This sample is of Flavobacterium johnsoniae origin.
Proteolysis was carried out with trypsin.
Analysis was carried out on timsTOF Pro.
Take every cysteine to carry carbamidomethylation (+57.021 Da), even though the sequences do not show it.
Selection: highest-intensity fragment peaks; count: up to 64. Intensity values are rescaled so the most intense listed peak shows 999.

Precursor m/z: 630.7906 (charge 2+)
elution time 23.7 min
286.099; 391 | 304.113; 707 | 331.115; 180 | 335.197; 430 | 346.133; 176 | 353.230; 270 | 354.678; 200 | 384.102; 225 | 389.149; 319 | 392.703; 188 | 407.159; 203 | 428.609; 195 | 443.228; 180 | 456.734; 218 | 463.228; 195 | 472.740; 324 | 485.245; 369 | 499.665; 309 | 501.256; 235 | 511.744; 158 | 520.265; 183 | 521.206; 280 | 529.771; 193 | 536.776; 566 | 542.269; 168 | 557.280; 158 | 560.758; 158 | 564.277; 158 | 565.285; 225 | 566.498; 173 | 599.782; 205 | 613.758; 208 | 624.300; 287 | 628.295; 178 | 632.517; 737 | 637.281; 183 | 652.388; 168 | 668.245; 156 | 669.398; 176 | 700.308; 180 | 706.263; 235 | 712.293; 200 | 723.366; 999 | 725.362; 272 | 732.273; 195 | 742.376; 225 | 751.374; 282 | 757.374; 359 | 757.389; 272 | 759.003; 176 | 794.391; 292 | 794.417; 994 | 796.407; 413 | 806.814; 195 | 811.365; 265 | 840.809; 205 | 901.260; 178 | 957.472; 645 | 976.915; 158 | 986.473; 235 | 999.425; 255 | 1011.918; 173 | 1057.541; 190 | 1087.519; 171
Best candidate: SSEYAVM(+15.99)SATAK
Confidence: probable, 90%
Also possible: -
Monoisotopic mass: 1259.5704 Da; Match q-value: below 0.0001; Source protein: Efflux transporter, outer membrane factor (OMF) lipoprotein, NodT family (SAMN05444388_104360, A0A1M5MYZ2); Residues: 294-305; Species: Flavobacterium johnsoniae
Peak identities:
286.10 b3-H2O
304.11 b3
407.16 internal M(+15.99)SAT
624.30 y6
637.28 b6
723.37 y7
794.42 y8
957.47 y9